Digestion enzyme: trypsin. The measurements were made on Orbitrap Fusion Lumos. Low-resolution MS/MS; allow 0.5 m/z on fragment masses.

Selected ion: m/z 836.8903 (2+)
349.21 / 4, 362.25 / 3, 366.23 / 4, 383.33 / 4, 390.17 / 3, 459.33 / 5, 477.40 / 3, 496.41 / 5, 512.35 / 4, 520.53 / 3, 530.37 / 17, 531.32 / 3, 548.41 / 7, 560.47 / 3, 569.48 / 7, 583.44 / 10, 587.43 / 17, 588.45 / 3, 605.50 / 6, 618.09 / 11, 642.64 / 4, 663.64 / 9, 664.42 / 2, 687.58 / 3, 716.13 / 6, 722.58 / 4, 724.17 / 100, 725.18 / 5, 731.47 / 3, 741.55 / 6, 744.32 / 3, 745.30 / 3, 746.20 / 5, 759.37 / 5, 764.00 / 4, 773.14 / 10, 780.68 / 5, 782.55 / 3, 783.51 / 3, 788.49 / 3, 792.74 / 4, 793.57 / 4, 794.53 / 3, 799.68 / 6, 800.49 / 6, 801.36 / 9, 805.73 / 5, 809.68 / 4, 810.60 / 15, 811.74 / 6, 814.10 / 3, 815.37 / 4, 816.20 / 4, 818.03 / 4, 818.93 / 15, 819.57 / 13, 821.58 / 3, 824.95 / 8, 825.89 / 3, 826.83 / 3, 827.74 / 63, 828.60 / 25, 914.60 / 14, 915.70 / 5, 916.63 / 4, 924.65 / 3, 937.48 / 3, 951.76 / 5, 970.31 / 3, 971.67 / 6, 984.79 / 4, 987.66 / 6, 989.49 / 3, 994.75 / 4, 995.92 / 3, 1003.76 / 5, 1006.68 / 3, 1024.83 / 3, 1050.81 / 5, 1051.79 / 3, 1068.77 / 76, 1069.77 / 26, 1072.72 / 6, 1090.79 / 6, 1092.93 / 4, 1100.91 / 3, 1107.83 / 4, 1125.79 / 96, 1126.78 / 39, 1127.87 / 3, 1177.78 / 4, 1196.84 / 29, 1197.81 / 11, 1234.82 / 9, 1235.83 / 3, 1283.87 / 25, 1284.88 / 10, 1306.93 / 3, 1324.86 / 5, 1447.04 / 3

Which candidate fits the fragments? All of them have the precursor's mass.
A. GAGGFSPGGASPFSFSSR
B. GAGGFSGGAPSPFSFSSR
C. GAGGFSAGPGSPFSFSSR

The peptide is GAGGFSAGPGSPFSFSSR (C). Matched b and y ion counts: 17 for A, 17 for B and 22 for C.

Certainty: confident
Fragment ions:
ion	m/z
y(4)	496.41
y(5)	583.44
y(7)	827.74
y(8)	914.60
y(9)	971.67
y(10)	1068.77
y(11)	1125.79
y(12)	1196.84
y(13)	1283.87
y(16)^2	773.14
b(6)	477.40
b(7)	548.41
b(8)	605.50
b(13)	1090.79
b(14)	1177.78
b(15)	1324.86
y(7)-H2O	809.68
y(7)-NH3	810.60
y(10)-H2O	1050.81
y(11)-H2O	1107.83
b(7)-H2O	530.37
b(8)-H2O	587.43
b(10)-H2O	741.55
b(13)-H2O	1072.72
a(7)	520.53
b(7)-H2O M+1	531.32
b(8)-H2O M+1	588.45
y(7)-NH3 M+1	811.74
y(10) M+1	1069.77
y(11) M+1	1126.78
y(12) M+1	1197.81
y(13) M+1	1284.88